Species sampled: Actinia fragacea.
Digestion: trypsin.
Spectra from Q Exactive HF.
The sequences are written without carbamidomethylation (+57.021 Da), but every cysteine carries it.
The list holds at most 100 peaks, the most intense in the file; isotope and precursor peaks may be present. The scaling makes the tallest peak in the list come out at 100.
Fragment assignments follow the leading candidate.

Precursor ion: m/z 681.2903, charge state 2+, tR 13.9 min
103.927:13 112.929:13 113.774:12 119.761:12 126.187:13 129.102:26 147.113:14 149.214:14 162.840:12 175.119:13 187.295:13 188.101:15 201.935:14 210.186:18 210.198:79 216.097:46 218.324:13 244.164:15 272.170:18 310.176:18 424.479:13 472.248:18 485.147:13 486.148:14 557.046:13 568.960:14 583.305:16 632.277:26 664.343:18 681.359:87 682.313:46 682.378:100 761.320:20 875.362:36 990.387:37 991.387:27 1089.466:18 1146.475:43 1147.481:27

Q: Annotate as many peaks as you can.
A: y_1 at 175.12; y_2 at 272.17; y_4 at 472.25; y_5 at 632.28; y_6 at 761.32; y_7 at 875.36; y_8 at 990.39; y_10 at 1146.48; b_2 at 216.10; a_2 at 188.10; y_8 iso1 at 991.39; y_10 iso1 at 1147.48

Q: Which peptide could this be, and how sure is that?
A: NTGVDNECEAPR (confidence 99%)

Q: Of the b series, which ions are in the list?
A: b2.